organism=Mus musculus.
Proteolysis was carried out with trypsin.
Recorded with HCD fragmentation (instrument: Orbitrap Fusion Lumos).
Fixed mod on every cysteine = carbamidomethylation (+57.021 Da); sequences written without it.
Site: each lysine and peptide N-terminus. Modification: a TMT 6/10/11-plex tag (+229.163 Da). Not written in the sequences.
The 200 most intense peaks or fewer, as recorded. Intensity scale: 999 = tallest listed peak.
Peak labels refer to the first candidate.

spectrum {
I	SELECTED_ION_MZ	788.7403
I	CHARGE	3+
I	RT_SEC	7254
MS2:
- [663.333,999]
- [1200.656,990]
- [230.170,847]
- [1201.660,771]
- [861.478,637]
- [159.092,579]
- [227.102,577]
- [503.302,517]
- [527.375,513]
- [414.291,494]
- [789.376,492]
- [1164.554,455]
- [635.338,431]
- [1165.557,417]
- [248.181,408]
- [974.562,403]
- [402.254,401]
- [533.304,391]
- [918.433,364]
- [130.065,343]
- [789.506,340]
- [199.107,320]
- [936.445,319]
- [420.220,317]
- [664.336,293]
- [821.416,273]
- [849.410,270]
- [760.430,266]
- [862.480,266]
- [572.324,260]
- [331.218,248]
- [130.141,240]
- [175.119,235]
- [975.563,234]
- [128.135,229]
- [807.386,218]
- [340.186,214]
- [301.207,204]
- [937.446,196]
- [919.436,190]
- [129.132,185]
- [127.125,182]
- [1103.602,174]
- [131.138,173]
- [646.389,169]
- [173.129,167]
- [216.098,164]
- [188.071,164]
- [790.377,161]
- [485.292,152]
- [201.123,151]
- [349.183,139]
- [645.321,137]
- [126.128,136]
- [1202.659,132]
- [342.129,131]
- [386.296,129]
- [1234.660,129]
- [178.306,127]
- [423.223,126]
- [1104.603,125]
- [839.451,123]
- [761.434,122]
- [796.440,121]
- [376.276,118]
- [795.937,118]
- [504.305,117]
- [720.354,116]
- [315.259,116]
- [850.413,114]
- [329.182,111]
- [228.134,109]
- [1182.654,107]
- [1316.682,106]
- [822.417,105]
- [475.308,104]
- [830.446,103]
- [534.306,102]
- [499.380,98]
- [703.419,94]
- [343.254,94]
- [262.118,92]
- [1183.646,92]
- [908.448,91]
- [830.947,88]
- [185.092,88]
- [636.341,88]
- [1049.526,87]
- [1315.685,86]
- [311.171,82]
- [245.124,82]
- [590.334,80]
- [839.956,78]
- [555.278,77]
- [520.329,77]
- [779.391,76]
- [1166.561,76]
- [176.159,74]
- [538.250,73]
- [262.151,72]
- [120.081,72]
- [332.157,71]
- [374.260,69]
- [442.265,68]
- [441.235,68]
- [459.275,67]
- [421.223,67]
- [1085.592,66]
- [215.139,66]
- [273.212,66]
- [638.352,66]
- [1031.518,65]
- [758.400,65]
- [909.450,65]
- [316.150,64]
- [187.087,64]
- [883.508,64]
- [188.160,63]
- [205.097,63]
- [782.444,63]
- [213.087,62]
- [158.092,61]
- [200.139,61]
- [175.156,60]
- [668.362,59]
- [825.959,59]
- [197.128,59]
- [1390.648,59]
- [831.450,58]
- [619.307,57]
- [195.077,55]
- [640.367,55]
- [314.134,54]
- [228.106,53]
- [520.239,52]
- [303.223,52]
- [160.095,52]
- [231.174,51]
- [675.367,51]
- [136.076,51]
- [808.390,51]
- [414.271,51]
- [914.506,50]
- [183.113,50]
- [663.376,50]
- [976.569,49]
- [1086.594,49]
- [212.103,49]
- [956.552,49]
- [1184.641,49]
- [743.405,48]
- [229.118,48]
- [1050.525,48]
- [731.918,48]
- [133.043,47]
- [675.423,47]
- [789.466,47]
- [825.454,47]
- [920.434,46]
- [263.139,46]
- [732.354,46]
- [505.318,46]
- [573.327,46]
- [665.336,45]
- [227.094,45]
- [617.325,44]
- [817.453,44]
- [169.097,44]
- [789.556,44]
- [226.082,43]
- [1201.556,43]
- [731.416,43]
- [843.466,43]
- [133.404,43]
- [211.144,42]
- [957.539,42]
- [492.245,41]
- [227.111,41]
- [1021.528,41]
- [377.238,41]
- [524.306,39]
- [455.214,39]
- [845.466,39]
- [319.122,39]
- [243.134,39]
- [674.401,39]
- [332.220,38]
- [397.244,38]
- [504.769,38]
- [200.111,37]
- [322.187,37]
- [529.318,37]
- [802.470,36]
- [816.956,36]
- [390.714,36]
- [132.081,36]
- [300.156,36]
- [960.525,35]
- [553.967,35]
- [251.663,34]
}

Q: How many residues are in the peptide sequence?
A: Residues: 19.

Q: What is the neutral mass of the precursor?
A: M = (m/z − 1.00728) × 3 = 2363.199 Da.

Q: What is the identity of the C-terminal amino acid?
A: Arginine, R.

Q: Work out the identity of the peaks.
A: reporter 126.128; reporter 127.125; reporter 128.135; reporter 129.132; reporter 130.141; reporter 131.138; imm(C(cam)) 133.043; y1-17 158.092; imm(W) 159.092; imm(W) iso1 160.095; internal-SL-28 173.129; y1 175.119; internal-SL-18 183.113; internal-DP-28 185.092; internal-LT-18 197.128; internal-PE-28 199.107; internal-PE-28 iso1 200.111; internal-NI-28 200.139; internal-SL 201.123; internal-DP 213.087; internal-LT 215.139; internal-TN 216.098; internal-PE 227.102; internal-PE iso1 228.106; internal-NI 228.134; internal-LD 229.118; intact tag 230.170; intact tag iso1 231.174; internal-EL 243.134; y2-17 245.124; y2 262.151; a1 303.223; internal-LTN-18 311.171; internal-SLD 316.150; internal-LTN 329.182; b1 331.218; y3-17 332.157; b1 iso1 332.220; internal-PEL 340.186; internal-DPE 342.129; y3 349.183; a2 374.260; b2 402.254; y4 420.220; y4 iso1 421.223; internal-PELT 441.235; internal-LTNI 442.265; internal-LDPE 455.214; a3 475.308; b3-18 485.292; b3 503.302; b3 iso1 504.305; y5 533.304; y5 iso1 534.306; internal-PELTN 555.278; a4 635.338; a4 iso1 636.341; b4-18 645.321; y6 646.389; b4 663.333; b4 iso1 664.336; b4 iso2 665.336; internal-PELTNI 668.362; y7-17 743.405; y14^2 758.400; y7 760.430; y7 iso1 761.434; a5 821.416; a5 iso1 822.417; y8-18 843.466; b5 849.410; b5 iso1 850.413; y8 861.478; y8 iso1 862.480; a6 908.448; a6 iso1 909.450; b6-18 918.433; b6-18 iso1 919.436; b6-18 iso2 920.434; b6 936.445; b6 iso1 937.446; y9-18 956.552; y9-17 957.539; y9 974.562; y9 iso1 975.563; y9 iso2 976.569; a7 1021.528; b7-18 1031.518; b7 1049.526; b7 iso1 1050.525; y10-18 1085.592; y10-18 iso1 1086.594; y10 1103.602; y10 iso1 1104.603; b8 1164.554; b8 iso1 1165.557; b8 iso2 1166.561; y11-18 1182.654; y11 1200.656; y11 iso1 1201.660; y11 iso2 1202.659; y12 1315.685; y12 iso1 1316.682; b10 1390.648

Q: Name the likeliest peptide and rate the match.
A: TATCWSLDPELTNILASSR
Confidence: 0.99
Runners-up: nothing close

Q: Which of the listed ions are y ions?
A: y1, y2, y3, y4, y5, y6, y7, y8, y9, y10, y11, y12 and y14.

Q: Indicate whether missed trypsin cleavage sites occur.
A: None were missed.

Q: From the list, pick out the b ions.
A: b1, b2, b3, b4, b5, b6, b7, b8 and b10.